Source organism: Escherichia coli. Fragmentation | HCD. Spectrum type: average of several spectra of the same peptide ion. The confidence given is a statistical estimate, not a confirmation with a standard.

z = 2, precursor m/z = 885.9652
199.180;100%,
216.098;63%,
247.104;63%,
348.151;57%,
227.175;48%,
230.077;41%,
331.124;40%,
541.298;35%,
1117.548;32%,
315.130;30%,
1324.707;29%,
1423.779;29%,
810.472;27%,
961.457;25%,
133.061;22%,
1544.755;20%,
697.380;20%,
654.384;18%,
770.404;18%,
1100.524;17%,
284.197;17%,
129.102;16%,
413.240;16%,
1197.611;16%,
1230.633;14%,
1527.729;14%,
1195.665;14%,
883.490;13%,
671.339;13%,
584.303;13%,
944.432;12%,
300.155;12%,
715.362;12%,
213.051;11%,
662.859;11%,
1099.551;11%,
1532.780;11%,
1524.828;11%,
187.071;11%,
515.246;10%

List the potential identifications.
IIGEQLGVKQEEVTNN
Posterior probability: 99%

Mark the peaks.
y1 = 133.061, int. GE = 187.071, a2 = 199.180, int. TN = 216.098, b2 = 227.175, y2-NH3 = 230.077, y2 = 247.104, b3 = 284.197, int. IGE = 300.155, int. GEQ = 315.130, y3-NH3 = 331.124, y3 = 348.151, b4 = 413.240, int. KQEE = 515.246, b5 = 541.298, b6 = 654.384, b12^2+ = 662.859, y12-NH3^2+ = 671.339, b8 = 810.472, y8-NH3 = 944.432, y8 = 961.457, y10-NH3 = 1100.524, y10 = 1117.548, b11 = 1195.665, y11 = 1230.633, b12 = 1324.707, b13 = 1423.779, b14 = 1524.828, y14-NH3 = 1527.729, y14 = 1544.755

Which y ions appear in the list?
y1, y2, y3, y8, y10, y11 and y14.

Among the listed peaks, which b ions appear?
b2, b3, b4, b5, b6, b8, b11, b12, b13 and b14.

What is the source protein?
Acyl carrier protein (acpP, P0A6A8), residues 11 to 26.

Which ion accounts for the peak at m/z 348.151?
m/z 348.151, ion y3, the last 3 residues (TNN), charge 1+.